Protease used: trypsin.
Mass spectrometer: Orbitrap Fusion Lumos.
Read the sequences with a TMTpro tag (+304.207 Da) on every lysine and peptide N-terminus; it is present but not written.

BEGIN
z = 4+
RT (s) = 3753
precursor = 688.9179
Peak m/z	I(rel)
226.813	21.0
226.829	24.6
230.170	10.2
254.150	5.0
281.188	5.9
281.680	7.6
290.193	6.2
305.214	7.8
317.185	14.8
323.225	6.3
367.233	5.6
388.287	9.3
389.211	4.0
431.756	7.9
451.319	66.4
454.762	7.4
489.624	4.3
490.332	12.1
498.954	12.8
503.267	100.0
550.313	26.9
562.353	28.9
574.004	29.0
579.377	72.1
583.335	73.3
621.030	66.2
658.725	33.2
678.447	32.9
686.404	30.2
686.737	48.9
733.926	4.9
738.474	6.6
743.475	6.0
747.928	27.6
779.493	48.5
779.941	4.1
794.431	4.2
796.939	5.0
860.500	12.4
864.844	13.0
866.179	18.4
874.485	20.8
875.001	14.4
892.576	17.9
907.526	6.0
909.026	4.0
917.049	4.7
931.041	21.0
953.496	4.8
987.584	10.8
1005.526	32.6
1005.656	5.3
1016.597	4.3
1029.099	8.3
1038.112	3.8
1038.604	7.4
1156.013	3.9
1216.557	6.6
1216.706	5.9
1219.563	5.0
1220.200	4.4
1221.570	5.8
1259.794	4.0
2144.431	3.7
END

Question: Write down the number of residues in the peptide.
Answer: It contains 18 residues.

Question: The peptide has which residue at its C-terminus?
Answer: K (lysine).

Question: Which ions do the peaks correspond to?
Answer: 254.150 is internal PGV; 281.680 is y2-NH3²⁺; 290.193 is y2²⁺; 305.214 is whole tag; 317.185 is b3²⁺; 367.233 is internal PGVI; 389.211 is b5²⁺; 451.319 is y1; 490.332 is internal GK; 498.954 is b9³⁺; 503.267 is b7²⁺; 550.313 is b11³⁺; 562.353 is y2-NH3; 579.377 is y2; 583.335 is b12³⁺; 621.030 is b13³⁺; 658.725 is b14³⁺; 678.447 is y3; 747.928 is b9²⁺; 779.493 is y4; 892.576 is y5; 931.041 is b13²⁺; 987.584 is b14²⁺; 1005.526 is b7; 1005.656 is y6; 1029.099 is b15-H2O²⁺; 1038.112 is b15²⁺

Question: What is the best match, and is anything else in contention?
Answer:
  RGDGSIN[Deamidated]GKPGVILTVQK (almost certain)

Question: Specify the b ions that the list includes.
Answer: b3, b5, b7, b9, b11, b12, b13, b14 and b15.